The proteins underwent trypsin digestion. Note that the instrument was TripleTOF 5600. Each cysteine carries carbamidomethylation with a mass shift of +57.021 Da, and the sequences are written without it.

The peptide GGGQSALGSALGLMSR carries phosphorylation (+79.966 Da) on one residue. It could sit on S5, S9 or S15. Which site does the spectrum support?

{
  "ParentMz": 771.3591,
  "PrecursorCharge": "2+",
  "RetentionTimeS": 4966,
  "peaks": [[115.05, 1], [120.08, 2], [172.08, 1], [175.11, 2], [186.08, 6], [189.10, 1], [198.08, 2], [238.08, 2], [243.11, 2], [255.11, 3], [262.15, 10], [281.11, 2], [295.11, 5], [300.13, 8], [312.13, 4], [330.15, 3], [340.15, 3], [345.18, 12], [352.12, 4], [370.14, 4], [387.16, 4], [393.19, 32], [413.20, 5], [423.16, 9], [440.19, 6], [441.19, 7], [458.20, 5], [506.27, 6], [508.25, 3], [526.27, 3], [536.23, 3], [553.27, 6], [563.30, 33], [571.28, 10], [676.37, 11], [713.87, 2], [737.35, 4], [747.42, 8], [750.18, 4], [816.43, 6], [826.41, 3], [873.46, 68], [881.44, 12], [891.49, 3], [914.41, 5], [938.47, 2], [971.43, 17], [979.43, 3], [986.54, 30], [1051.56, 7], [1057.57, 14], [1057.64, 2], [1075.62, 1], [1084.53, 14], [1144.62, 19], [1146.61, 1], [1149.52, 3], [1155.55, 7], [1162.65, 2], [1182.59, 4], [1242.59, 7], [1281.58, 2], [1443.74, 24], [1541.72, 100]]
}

On the basis of b7+ at 571.28, y9+ at 971.43 and y10+ at 1084.53, the site that fits is S9, not S5. Looking at y3+ at 393.19, y5+ at 563.30 and y6+ at 676.37, the match is with S9, not with S15. The site is S9, that is, GGGQSALGS(ph)ALGLMSR.

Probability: 99%
Ion assignments:
ion	m/z
y2+	262.15
y3+	393.19
y4+	506.27
y5+	563.30
y6+	676.37
y7+	747.42
y8+	914.41
y9+	971.43
y10+	1084.53
y11+	1155.55
y12+	1242.59
b2+	115.05
b4+	300.13
b5+	387.16
b6+	458.20
b7+	571.28
b11+	979.43
b13+	1149.52
y8-H3PO4+	816.43
y9-H3PO4+	873.46
y10-H3PO4+	986.54
y11-H3PO4+	1057.57
y12-H3PO4+	1144.62
b5-NH3+	370.14
b6-H2O+	440.19
b7-H2O+	553.27
b11-H3PO4+	881.44
b12-H3PO4+	938.47
b13-H3PO4+	1051.56
b14-H3PO4+	1182.59
p+	1541.72
internal GQ	186.08
internal S(ph)AL	352.12